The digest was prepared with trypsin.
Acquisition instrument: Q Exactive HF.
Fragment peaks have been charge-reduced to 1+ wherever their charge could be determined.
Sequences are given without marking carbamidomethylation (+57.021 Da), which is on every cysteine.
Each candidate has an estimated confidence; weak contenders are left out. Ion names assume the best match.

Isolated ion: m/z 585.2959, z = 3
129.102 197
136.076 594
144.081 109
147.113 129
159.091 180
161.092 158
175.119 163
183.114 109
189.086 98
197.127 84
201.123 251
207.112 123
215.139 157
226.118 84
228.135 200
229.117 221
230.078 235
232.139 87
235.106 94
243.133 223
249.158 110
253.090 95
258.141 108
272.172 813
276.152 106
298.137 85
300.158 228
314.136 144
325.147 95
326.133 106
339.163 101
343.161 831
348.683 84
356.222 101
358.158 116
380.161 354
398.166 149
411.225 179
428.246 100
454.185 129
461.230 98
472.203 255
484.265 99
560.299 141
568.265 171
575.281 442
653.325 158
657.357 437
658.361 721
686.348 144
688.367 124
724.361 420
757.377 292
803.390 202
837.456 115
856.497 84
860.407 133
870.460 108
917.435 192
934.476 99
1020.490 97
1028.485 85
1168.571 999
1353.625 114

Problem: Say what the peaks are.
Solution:
y1+ +K	147.113
y2+ +E	276.152
y4+ +NA	461.230
y5+ +N	575.281
y6+ +I	688.367
y7+ +S(fo)	803.390
y8+ +N	917.435
y12+	1353.625
b2+ +TS	189.086
b6+	653.325
b7+ +A	724.361
b8+ +L	837.456
y1-H2O+	129.102
y2-H2O+	258.141
b9-NH3+	934.476
a2+	161.092

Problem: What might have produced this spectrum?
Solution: TSVLHDALNS(fo)INNAEK
Certainty: probable, 90%

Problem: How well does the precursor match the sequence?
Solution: The computed m/z is 585.2954; the error is therefore +0.9 ppm.

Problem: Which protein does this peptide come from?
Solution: 40S ribosomal protein S22 (SMACR_02193, A0A8S8ZTY7), residues 4 to 19.

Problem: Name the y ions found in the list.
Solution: y1, y2, y4, y5, y6, y7, y8 and y12.